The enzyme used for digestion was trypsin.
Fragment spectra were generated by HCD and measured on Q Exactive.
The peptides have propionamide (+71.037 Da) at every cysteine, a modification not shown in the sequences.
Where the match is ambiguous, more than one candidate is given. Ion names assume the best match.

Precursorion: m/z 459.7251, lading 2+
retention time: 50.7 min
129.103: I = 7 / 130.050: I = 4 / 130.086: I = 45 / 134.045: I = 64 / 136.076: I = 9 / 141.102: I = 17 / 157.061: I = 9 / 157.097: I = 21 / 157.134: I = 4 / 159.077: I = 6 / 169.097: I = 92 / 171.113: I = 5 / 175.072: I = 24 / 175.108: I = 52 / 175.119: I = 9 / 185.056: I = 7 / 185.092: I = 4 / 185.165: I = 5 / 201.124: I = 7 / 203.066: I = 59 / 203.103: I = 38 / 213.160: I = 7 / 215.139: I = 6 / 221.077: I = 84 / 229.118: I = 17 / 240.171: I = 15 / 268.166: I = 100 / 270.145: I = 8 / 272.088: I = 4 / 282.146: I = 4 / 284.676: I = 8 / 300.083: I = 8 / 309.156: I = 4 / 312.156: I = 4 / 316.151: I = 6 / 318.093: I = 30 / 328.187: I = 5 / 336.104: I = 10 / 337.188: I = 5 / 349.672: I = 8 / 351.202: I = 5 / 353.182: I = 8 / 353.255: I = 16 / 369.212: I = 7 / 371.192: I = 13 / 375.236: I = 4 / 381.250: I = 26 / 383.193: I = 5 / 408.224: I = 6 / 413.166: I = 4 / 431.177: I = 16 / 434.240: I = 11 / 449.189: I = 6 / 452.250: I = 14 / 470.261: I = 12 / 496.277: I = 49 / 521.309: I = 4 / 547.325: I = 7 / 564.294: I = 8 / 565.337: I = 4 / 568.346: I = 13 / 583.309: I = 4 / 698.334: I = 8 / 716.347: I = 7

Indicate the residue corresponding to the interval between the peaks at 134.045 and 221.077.
The gap equals 87.032 and corresponds to serine (S), which has a residue mass of 87.032.

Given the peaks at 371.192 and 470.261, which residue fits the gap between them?
Here the gap is 99.069, a match for valine (V) with its residue mass of 99.068.

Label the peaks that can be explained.
y1 (134.045) | y2 (221.077) | y3 (336.104) | y4 (449.189) | y7 (716.347) | b2 (203.103) | b4 (371.192) | b5 (470.261) | y2-18 (203.066) | y3-18 (318.093) | y4-18 (431.177) | y7-18 (698.334) | b2-18 (185.092) | b3-18 (282.146) | b4-18 (353.182) | b5-18 (452.250) | b6-18 (565.337) | a2 (175.108) | PA-28 internal (141.102) | PA internal (169.097) | AV internal (171.113) | VL-28 internal (185.165) | LD-28 internal (201.124) | VL internal (213.160) | LD internal (229.118) | PAV internal (268.166) | TPA internal (270.145) | LDS internal (316.151) | VLD internal (328.187) | TPAV internal (369.212) | PAVL internal (381.250) | PAVLD internal (496.277) | PAVLDS internal (583.309)

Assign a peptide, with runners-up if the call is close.
1. TTPAVLDSD: secure

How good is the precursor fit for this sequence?
Theory gives m/z 459.7244; the error is then +1.6 ppm.

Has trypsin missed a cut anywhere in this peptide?
There are none.